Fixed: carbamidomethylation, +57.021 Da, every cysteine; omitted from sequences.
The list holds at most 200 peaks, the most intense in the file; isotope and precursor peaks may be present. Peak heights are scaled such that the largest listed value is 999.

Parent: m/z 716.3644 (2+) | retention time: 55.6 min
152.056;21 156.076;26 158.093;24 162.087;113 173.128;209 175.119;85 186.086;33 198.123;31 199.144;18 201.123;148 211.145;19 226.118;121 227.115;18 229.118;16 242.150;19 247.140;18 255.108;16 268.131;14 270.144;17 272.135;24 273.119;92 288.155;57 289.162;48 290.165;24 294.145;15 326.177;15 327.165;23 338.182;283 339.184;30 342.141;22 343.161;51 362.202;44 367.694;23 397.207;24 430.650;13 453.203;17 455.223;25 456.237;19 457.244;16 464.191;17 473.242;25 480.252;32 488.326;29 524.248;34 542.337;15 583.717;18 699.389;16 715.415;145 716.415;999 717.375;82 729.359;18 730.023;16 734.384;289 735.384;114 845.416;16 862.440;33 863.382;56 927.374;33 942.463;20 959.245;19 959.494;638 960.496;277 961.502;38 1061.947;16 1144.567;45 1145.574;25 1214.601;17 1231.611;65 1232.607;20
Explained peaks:
- y1, 175.119
- y2, 338.182
- y3, 453.203
- y4, 524.248
- y6, 734.384
- y6^2, 367.694
- y7, 862.440
- y8, 959.494
- y8^2, 480.252
- y10, 1144.567
- y11, 1231.611
- b2, 201.123
- b3, 288.155
- y1-NH3, 158.093
- y7-NH3, 845.416
- y8-NH3, 942.463
- b3-H2O, 270.144
- b4-H2O, 327.165
- b5-H2O, 455.223
- a2, 173.128
- internal-GQ, 186.086
- internal-QP-CO, 198.123
- internal-PL, 211.145
- internal-QP, 226.118
- internal-SGQ-H2O, 255.108
- internal-SGQ, 273.119
- internal-PLAD, 397.207
- y2 isotope, 339.184
- y6 isotope, 735.384
- y8 isotope, 960.496
- y8 2nd isotope, 961.502
- y10 isotope, 1145.574
- y11 isotope, 1232.607
Candidate peptides:
#1 SLSGQPQPLADYR (confidence 99%)
Mods: none
Theoretical neutral mass: 1430.7154 Da
Precursor error: -0.8 ppm
Matched intensity: 59%
Bonds covered: 9 of 12
Protein: Glutathione peroxidase (gpo, Q1LJ69)

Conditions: The sample was obtained from Cupriavidus metallidurans CH34. Sample details: medium: Tris-buffered mineral salt medium with sodium gluconate. The enzyme used for digestion was trypsin. Run on Orbitrap Exploris 480, fragmented with HCD.